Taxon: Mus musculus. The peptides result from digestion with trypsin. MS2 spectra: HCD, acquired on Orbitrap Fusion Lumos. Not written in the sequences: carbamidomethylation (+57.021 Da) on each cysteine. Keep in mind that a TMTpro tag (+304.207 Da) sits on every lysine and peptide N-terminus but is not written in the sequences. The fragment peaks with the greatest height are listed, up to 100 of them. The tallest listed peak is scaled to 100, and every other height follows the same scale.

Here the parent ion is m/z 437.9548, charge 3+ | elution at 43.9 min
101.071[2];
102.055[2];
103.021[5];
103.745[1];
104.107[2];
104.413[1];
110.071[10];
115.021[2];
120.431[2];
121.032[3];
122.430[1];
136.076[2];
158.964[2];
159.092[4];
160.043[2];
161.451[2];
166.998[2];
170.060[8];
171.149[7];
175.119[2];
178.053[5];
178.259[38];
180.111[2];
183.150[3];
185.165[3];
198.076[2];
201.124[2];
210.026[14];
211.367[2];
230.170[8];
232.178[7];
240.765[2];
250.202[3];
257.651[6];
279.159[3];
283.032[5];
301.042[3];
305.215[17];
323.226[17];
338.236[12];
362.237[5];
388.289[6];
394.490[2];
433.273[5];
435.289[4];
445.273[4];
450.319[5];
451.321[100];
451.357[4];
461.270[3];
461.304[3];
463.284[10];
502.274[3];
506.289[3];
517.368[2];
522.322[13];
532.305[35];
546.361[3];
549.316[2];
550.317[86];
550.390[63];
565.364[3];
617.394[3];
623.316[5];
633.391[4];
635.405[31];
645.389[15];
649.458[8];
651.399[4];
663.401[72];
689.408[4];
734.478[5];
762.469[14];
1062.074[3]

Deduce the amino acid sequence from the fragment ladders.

The 3+ precursor at m/z 437.9548 corresponds to a neutral mass of 1310.843 Da.

Reading the y ions from the C-terminus, with water plus a proton (19.018) as the start:
y1 451.321: +432.303 = K(+304.21)
y2 550.390: +99.069 = V
y3 649.458: +99.068 = V
Subtracting the last y ion from MH+: 662.39 = an unresolved gap

The b ions, taken from the N-terminus, build up from a proton (1.007):
b1 362.237: +361.230 = G with the terminal +304.21
b2 463.284: +101.047 = T
b3 550.317: +87.033 = S
b4 663.401: +113.084 = L/I
b5 762.469: +99.068 = V
From the last b ion to the whole peptide (MH+ - H2O): 531.37 = possibly K(+304.21) + V (order not shown)

The spectrum matches GTSLVVK, whose calculated mass is 1310.842 Da. These steps cannot tell L from I.

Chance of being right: 99%
Fragment annotation: y1+ 451.321; y2+ 550.390; y3+ 649.458; b1+ 362.237; b2+ 463.284; b3+ 550.317; b4+ 663.401; b5+ 762.469; b2-H2O+ 445.273; b3-H2O+ 532.305; b4-H2O+ 645.389; a2+ 435.289; a3+ 522.322; a4+ 635.405; a5+ 734.478; int. SL 201.124; cleaved tag 305.215